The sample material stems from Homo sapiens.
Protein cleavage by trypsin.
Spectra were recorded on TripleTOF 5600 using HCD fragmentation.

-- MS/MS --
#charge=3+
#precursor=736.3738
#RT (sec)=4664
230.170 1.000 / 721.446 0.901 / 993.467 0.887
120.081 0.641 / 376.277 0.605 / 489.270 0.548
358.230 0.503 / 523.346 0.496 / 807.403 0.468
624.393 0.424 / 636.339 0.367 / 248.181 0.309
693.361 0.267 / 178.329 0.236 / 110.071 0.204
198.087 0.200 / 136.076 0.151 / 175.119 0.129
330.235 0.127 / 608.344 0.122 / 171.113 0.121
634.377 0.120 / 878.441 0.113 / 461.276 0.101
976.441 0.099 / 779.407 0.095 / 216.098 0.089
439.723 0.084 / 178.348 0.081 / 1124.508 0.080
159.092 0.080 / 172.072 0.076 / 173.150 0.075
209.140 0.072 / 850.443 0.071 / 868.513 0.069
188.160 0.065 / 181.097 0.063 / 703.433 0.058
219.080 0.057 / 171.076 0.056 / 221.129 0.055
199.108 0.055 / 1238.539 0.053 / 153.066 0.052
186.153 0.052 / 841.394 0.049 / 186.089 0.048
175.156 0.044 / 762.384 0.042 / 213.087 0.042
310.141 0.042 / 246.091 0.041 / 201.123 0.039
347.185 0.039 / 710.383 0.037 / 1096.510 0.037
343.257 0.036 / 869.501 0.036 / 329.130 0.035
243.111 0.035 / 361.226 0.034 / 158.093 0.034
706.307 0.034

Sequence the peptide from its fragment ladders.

The neutral mass is 2206.100 Da for the 3+ precursor at m/z 736.3738.

The y series goes from the C-terminus, and its starting value is water plus a proton (19.018):
y1 376.277: +357.259 = K(+229.16)
y2 523.346: +147.069 = F
y3 624.393: +101.047 = T
y4 721.446: +97.053 = P
y5 868.513: +147.067 = F
From the end of the y ladder to the whole peptide (MH+): 1338.59 = an open gap

The b-ion series, read from the N-terminus, with a start of 1.007 (one proton):
b1 358.230: +357.223 = Q with the terminal +229.16
b2 489.270: +131.040 = M
b3 636.339: +147.069 = F
b4 693.361: +57.022 = G
b5 807.403: +114.042 = N
b6 878.441: +71.038 = A
b7 993.467: +115.026 = D
b8 1124.508: +131.041 = M

Joining the ladders at b 1124.508 and y 868.513: 215.09 = a gap that fits N + T, or Q + S (order open)

Result: [TMT6plex]-QMFGNADM[215.09 Da]FPTFK[TMT6plex], incomplete where a mass is shown.

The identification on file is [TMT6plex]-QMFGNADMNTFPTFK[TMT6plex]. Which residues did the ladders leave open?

The gap of 215.09 is NT, calculated 215.091.
Its calculated mass is 2206.096 Da, and the precursor gives 2206.100.

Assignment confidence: secure, 99%
Peaks accounted for:
  376.277 y1
  523.346 y2
  624.393 y3
  721.446 y4
  361.226 y4++
  868.513 y5
  358.230 b1
  489.270 b2
  636.339 b3
  693.361 b4
  807.403 b5
  878.441 b6
  993.467 b7
  1124.508 b8
  703.433 y4-H2O
  976.441 b7-NH3
  330.235 a1
  461.276 a2
  608.344 a3
  779.407 a5
  850.443 a6
  1096.510 a8
  158.093 internal NA-CO
  171.113 internal PT-CO
  172.072 internal GN
  181.097 internal PT-H2O
  186.089 internal NA
  198.087 internal NT-H2O
  199.108 internal PT
  216.098 internal NT
  243.111 internal GNA
  246.091 internal MN
  120.081 imm F
  230.170 whole tag